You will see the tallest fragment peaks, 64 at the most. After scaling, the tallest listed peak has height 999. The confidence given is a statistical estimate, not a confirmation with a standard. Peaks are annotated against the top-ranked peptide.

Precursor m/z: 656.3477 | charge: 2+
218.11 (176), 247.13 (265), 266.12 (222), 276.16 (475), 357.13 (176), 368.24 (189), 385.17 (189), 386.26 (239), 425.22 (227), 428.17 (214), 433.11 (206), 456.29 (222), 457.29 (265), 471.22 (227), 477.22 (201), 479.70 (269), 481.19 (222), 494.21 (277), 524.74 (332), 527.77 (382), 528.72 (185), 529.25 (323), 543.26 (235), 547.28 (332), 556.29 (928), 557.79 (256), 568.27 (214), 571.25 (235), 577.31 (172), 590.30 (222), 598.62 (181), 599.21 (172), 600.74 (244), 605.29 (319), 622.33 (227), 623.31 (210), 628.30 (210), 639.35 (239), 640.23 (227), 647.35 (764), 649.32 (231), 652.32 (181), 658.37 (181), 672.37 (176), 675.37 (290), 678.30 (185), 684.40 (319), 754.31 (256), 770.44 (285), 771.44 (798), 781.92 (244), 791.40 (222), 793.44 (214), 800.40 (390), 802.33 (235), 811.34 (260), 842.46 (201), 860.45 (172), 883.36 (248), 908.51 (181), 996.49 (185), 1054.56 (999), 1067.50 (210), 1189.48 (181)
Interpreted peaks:
1054.56 y10
556.29 y11^2+
771.44 y7
647.35 precursor-H2O^2+
527.77 y10^2+
547.28 y11-H2O^2+
684.40 y6
456.29 y4
628.30 b7
842.46 y8
Sequence: LSGPDASLN(deam)APLR, 98%
Modified residues: deamidation on N9
Chemical formula: C56H94N16O20
Theoretical neutral mass: 1310.6830 Da
Share of listed intensity explained: 29%
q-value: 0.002
Residues whose order the peaks leave open: L1-S2, P4-D5, L8-N9, A10-R13

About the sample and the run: The biological source of the sample is Caulobacter vibrioides NA1000. Periplasmic/OM extraction with Zwittergent, FASP digestion with trypsin or trypsin/Glu-C, nanoElute C18 column, timsTOF Pro PASEF, Mascot search. The digestion used trypsin. Note that the instrument was timsTOF Pro.